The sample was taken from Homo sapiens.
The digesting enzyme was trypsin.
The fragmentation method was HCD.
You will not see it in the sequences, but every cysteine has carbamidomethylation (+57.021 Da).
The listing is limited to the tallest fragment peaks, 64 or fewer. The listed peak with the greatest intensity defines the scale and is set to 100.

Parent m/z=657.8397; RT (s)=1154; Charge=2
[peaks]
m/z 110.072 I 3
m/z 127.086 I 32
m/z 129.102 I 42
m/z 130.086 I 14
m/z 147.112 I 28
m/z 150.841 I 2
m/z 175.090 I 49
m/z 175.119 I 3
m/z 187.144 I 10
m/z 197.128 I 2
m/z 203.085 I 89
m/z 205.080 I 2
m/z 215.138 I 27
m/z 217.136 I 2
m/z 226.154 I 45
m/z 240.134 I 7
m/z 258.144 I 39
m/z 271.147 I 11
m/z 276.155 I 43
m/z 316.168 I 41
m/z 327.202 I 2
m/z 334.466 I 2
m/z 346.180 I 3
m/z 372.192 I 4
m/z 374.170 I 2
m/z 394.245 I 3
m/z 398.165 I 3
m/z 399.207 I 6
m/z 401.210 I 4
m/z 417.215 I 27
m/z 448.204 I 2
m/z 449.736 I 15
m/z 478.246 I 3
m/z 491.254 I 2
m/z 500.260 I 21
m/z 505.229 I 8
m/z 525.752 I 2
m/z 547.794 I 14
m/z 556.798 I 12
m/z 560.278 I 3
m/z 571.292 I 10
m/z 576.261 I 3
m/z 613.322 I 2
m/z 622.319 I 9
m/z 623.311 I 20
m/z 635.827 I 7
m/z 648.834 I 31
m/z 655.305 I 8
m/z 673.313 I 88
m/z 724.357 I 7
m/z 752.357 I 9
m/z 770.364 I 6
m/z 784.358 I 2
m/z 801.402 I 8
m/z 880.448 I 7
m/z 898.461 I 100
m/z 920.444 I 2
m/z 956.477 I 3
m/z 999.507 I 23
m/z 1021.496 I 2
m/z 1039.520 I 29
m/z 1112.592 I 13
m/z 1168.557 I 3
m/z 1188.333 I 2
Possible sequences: {"AMLTPKPAGGDEK": "99%"}
Molecular formula: C56H95N15O19S
Calculated mass: 1313.6649 Da
Mass error: -0.1 ppm
Cleavages seen: 11 of 12
Protein match: Proliferation marker protein Ki-67 (MKI67, P46013)
Protein's organism: Homo sapiens
Order not fixed by the main ion series: G10-D11
Peak annotations: y1 147.112; y2 276.155; y4 448.204; y5 505.229; y6 576.261; y7 673.313; y8 801.402; y8++ 401.210; y9 898.461; y9++ 449.736; y10 999.507; y10++ 500.260; y11 1112.592; y11++ 556.798; y12++ 622.319; b2 203.085; b3 316.168; b4 417.215; b11 1039.520; b12 1168.557; y1-H2O 129.102; y1-NH3 130.086; y2-H2O 258.144; y7-H2O 655.305; y9-H2O 880.448; y10-H2O++ 491.254; y11-H2O++ 547.794; b4-H2O 399.207; a2 175.090; precursor-H2O++ 648.834; internal LT-CO 187.144; internal LT-H2O 197.128; internal LT 215.138; internal PK 226.154; internal TPK 327.202; internal MLT 346.180; internal PKPA 394.245; internal PAGGD 398.165